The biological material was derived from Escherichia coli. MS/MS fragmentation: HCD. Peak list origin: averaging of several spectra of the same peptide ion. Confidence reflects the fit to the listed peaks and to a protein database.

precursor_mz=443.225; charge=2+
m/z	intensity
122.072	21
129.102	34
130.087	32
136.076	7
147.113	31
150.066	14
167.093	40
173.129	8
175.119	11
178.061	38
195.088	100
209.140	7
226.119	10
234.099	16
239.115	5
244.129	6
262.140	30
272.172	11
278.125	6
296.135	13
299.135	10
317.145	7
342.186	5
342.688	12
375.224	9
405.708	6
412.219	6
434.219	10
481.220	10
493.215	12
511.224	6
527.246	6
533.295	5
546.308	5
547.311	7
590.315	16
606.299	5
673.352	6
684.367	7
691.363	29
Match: GHTGGTLDK - 99%
Matched intensity: 66%; Bonds covered: 6 of 8; Source protein: Thymidine phosphorylase (deoA, P07650); Location: 118-126; Stretches of unproven order: G1-H2, G5-T6
Annotation: y1 147.11, y2 262.14, y3 375.22, y5 533.30, y6 590.32, y7 691.36, b2 195.09, b3 296.14, b6 511.22, y1-H2O 129.10, y1-NH3 130.09, y2-H2O 244.13, y7-H2O 673.35, y8-H2O^2 405.71, b3-H2O 278.13, b6-H2O 493.22, b7-H2O 606.30, a2 167.09, prec-H2O^2 434.22, internal-HT 239.12, internal-TGGT 317.15